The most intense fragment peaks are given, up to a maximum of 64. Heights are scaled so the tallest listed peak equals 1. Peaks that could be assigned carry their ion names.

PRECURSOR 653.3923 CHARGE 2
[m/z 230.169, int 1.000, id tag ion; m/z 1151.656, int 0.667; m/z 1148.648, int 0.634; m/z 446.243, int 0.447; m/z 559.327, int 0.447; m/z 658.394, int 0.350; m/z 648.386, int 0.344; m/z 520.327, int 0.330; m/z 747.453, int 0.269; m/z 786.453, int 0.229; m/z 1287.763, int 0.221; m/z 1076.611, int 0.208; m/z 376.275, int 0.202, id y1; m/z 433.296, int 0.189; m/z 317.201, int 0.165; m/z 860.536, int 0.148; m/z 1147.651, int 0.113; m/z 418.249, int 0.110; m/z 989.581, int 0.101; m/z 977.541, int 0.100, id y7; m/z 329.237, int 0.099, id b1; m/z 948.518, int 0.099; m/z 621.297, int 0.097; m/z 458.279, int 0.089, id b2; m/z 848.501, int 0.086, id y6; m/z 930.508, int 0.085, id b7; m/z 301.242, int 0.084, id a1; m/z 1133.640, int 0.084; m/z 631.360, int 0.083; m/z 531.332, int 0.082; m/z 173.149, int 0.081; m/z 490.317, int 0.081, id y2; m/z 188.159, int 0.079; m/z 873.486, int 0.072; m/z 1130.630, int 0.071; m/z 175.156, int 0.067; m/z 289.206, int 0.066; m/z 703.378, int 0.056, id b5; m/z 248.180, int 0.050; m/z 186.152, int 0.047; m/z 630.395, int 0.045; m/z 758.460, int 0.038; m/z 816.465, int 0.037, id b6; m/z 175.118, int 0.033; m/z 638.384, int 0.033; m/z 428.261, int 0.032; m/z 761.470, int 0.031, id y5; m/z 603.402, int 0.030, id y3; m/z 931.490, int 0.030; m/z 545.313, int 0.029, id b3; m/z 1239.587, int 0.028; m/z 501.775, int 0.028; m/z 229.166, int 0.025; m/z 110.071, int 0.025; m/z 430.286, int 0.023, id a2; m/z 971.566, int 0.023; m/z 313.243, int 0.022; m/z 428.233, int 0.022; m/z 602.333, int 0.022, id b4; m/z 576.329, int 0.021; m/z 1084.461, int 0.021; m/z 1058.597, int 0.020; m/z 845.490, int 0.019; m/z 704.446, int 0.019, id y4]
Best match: (tmt)-VESGTINK(tmt)
Assignment confidence: probable
Mods: a TMT 6/10/11-plex tag on the N-terminus and a TMT 6/10/11-plex tag on K8
Theoretical neutral mass: 1304.7706 Da
Intensity explained: 24%
Backbone bonds with an ion: 7 of 7
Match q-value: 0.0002
Measured neutral mass: 1304.770 Da
Stretches of unproven order: none

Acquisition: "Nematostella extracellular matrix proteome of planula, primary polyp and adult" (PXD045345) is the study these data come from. Sample from Nematostella vectensis. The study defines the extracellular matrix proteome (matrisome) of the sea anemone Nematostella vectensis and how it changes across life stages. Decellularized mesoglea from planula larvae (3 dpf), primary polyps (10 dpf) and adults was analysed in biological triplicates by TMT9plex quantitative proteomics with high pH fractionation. Sample details: material: decellularized mesoglea (extracellular matrix). Proteins were proteolysed with trypsin. The instrument used was Q Exactive.